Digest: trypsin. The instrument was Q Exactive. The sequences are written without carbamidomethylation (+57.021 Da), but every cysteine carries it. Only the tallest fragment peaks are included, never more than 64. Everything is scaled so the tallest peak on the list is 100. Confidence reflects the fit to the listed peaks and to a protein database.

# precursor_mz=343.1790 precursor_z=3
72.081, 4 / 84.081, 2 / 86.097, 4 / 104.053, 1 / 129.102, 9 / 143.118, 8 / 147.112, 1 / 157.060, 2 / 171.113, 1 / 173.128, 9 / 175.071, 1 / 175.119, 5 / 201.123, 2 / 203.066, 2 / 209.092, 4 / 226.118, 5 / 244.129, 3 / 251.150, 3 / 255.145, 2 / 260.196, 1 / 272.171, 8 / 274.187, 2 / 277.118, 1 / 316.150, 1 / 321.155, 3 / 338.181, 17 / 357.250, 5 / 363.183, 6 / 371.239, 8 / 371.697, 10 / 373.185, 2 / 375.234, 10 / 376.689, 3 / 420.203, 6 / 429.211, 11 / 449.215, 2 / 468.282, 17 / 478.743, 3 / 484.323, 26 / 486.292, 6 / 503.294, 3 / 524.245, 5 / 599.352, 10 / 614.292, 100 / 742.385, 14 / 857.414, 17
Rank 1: AVDKFEYR (confidence 99%)
Precursor error: +1.7 ppm
Share of listed intensity explained: 58%
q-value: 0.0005
Order not shown by the fragments: F5-E6
Interpreted peaks:
72.081, 4 "imm V" / 84.081, 2 "imm K-NH3" / 86.097, 4 "none" / 104.053, 1 "none" / 129.102, 9 "none" / 143.118, 8 "a2" / 147.112, 1 "none" / 157.060, 2 "none" / 171.113, 1 "b2" / 173.128, 9 "none" / 175.071, 1 "none" / 175.119, 5 "y1" / 201.123, 2 "none" / 203.066, 2 "none" / 209.092, 4 "none" / 226.118, 5 "none" / 244.129, 3 "internal-DK" / 251.150, 3 "none" / 255.145, 2 "none" / 260.196, 1 "none" / 272.171, 8 "none" / 274.187, 2 "none" / 277.118, 1 "internal-FE" / 316.150, 1 "none" / 321.155, 3 "y2-NH3" / 338.181, 17 "y2" / 357.250, 5 "none" / 363.183, 6 "y5-NH3 2+" / 371.239, 8 "none" / 371.697, 10 "y5 2+" / 373.185, 2 "none" / 375.234, 10 "none" / 376.689, 3 "none" / 420.203, 6 "y6-H2O 2+" / 429.211, 11 "y6 2+" / 449.215, 2 "y3-H2O" / 468.282, 17 "none" / 478.743, 3 "y7 2+" / 484.323, 26 "none" / 486.292, 6 "none" / 503.294, 3 "none" / 524.245, 5 "none" / 599.352, 10 "none" / 614.292, 100 "y4" / 742.385, 14 "y5" / 857.414, 17 "y6"